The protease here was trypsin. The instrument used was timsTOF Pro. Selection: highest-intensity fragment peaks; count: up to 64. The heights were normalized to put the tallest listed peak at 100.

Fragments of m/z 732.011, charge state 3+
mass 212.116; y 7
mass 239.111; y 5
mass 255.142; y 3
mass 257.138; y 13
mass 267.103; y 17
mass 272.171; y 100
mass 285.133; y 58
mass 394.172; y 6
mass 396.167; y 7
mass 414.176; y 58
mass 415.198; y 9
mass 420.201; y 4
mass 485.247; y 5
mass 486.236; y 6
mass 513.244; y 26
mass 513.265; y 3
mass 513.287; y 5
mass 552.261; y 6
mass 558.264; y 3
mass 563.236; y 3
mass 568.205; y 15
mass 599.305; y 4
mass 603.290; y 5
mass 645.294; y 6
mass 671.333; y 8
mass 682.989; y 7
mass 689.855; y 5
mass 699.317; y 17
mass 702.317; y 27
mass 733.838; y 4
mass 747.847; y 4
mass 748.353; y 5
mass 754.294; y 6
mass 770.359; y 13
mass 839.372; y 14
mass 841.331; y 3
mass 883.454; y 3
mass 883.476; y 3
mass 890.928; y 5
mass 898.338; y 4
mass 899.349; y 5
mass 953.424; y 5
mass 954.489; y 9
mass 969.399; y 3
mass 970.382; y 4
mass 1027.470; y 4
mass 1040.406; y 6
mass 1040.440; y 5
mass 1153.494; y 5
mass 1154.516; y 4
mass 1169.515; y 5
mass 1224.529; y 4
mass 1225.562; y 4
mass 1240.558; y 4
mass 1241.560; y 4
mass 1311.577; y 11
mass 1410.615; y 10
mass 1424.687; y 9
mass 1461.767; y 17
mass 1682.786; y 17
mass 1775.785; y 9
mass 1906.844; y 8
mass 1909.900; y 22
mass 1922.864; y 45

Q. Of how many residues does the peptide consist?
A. 20 residues.

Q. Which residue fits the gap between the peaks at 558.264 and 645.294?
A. The observed gap, 87.030, agrees with the residue mass of serine (S), 87.032.

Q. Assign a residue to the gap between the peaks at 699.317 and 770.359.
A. Here the gap is 71.042, a match for alanine (A) with its residue mass of 71.037.

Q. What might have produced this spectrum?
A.
* FHEVWALAAGSWHGSGNDPR - 99%

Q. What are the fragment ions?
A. y2-NH3+ 255.142 | a2+ 257.138 | y2+ 272.171 | b2+ 285.133 | b3-H2O+ 396.167 | b3+ 414.176 | internal EVW 415.198 | a4+ 485.247 | internal EVWA 486.236 | b4+ 513.244 | b9++ 513.265 | y5+ 558.264 | y6+ 645.294 | a5+ 671.333 | y19+++ 682.989 | b5+ 699.317 | y7+ 702.317 | y15++ 748.353 | b6+ 770.359 | y8+ 839.372 | b7+ 883.454 | y17++ 890.928 | b18-NH3++ 953.424 | b8+ 954.489 | y11+ 1169.515 | y12+ 1240.558 | y12+ iso1 1241.560 | y13+ 1311.577 | y14+ 1424.687 | y18+ 1909.900 | b18+ 1922.864